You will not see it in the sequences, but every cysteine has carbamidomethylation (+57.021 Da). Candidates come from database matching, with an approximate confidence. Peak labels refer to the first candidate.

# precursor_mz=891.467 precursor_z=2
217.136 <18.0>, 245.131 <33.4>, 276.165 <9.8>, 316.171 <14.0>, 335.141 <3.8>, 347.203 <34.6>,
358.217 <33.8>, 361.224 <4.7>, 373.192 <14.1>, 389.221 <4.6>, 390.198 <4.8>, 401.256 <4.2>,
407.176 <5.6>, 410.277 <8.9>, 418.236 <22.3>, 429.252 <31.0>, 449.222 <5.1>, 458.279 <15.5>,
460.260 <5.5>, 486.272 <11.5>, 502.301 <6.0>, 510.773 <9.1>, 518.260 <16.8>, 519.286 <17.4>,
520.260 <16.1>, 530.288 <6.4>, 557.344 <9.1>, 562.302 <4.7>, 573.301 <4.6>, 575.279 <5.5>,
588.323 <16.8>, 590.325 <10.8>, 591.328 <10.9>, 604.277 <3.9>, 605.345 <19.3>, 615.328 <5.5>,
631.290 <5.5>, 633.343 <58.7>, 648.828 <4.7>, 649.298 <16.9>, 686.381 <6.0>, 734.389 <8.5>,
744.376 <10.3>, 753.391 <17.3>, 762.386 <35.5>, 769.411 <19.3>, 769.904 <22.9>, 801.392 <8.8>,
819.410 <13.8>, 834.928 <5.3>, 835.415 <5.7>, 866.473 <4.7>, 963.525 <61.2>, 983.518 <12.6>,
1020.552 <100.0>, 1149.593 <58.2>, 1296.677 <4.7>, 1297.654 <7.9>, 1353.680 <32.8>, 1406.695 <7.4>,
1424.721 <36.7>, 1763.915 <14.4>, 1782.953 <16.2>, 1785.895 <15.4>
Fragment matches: 276.165 [y2 +TR] | 347.203 [y3 +A] | 418.236 [y4 +A] | 519.286 [y5 +T] | 590.325 [y6 +A] | 753.391 [y7 +Y] | 866.473 [y8 +I] | 963.525 [y9 +P] | 1020.552 [y10 +G] | 510.773 [y10^2] | 1149.593 [y11 +E] | 1296.677 [y12 +F] | 648.828 [y12^2] | 1353.680 [y13 +G] | 1424.721 [y14 +A] | 769.411 [y15^2 +L] | 834.928 [y16^2 +M] | 245.131 [b2 +LM] | 358.217 [b3 +L] | 429.252 [b4 +A] | 486.272 [b5 +G] | 633.343 [b6 +F] | 762.386 [b7 +E] | 819.410 [b8 +G] | 573.301 [y6-17] | 1406.695 [y14-18] | 615.328 [b6-18] | 744.376 [b7-18] | 801.392 [b8-18] | 217.136 [a2] | 401.256 [a4] | 458.279 [a5] | 605.345 [a6] | 734.389 [a7] | 316.171 [internal MLA] | 373.192 [internal MLAG] | 389.221 [internal LAGF]
Proposed peptides:
1) LMLAGFEGPIYATAATR | near certain
Elemental formula: C81H128N20O23S
Monoisotopic mass: 1780.9182 Da
Intensity explained: 76%
Protein: Metallo-beta-lactamase protein (CCNA_00854, A0A0H3C7Z2)
Residues: 75-91

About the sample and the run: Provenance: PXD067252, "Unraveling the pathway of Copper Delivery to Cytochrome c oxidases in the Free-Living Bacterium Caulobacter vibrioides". The sample was sourced from Caulobacter vibrioides NA1000. Sample details: strain: NA1000; material: whole cells. Protein digestion was performed with trypsin. Instrument = timsTOF Pro.